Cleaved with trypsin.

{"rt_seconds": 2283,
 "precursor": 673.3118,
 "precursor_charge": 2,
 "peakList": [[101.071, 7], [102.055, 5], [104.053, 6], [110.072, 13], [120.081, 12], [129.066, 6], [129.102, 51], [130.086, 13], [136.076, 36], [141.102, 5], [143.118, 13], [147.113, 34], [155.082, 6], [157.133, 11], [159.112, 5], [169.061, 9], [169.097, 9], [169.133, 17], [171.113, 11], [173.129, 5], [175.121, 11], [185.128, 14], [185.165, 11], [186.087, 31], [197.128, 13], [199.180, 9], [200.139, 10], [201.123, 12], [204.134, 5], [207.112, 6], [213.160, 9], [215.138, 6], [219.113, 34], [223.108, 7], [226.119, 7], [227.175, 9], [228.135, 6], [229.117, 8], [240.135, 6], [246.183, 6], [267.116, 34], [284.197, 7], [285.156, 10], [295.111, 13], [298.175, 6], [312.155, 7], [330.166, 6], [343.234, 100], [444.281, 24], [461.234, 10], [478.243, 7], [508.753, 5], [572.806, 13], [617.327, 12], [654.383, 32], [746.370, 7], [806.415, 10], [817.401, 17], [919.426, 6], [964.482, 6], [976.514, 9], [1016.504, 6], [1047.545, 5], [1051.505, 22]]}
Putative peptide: YMSFAEGVEQGK, probability 99%
Formula: C59H88N14O20S | Monoisotopic mass: 1344.6020 Da | Bonds covered: 8 of 11 | Precursor neutral mass: 1344.609 Da
Interpreted peaks: {"y1-H2O": 129.102, "imm. Y": 136.076, "a2": 267.116, "y1": 147.113, "y10": 1051.505, "y8": 817.401, "y1-NH3": 130.086, "b2": 295.111, "imm. F": 120.081, "y6": 617.327, "y4": 461.234, "imm. Q": 101.071, "y7": 746.370, "imm. M": 104.053, "y9": 964.482, "y2": 204.134, "imm. E": 102.055}